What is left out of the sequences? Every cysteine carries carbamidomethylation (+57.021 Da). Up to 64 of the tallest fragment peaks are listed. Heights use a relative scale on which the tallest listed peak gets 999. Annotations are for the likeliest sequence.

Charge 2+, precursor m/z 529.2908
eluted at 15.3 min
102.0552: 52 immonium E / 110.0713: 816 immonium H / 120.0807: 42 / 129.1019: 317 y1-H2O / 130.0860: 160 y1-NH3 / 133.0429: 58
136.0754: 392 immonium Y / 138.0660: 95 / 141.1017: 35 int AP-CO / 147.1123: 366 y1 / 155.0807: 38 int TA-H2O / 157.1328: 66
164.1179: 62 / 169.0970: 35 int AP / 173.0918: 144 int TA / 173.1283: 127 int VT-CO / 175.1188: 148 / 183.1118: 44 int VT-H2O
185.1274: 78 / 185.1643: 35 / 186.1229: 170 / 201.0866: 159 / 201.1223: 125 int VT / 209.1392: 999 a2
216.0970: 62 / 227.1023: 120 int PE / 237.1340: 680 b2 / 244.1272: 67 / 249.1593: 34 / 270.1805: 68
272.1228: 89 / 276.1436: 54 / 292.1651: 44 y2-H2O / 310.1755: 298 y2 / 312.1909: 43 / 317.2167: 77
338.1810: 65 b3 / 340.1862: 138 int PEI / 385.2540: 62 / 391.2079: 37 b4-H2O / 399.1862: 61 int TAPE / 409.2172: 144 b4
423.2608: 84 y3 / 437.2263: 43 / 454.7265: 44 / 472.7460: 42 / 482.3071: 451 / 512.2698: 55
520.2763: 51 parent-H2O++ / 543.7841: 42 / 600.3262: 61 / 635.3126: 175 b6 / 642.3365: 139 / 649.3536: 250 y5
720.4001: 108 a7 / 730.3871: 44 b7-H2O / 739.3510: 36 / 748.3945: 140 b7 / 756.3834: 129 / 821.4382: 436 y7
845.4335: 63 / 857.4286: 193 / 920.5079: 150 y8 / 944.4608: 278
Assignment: HVTAPEIYK
Posterior probability: 0.90
Other contenders: none found
PTMs: none | Elemental formula: C49H76N12O14 | Mass error: +6.3 ppm | Bonds covered: 7 of 8 | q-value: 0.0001 | Measured neutral mass: 1056.567 Da | Residues whose order the peaks leave open: P5-E6

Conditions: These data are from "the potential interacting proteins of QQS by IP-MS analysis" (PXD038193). The analysed material came from Arabidopsis thaliana. Experimental condition: material: anthers; time: flower stage 12-15; genotype: QQS overexpression (35S:QQS-GFP); extract: anti-GFP immunoprecipitation. Protein cleavage by trypsin. Run on LTQ, fragmented with HCD.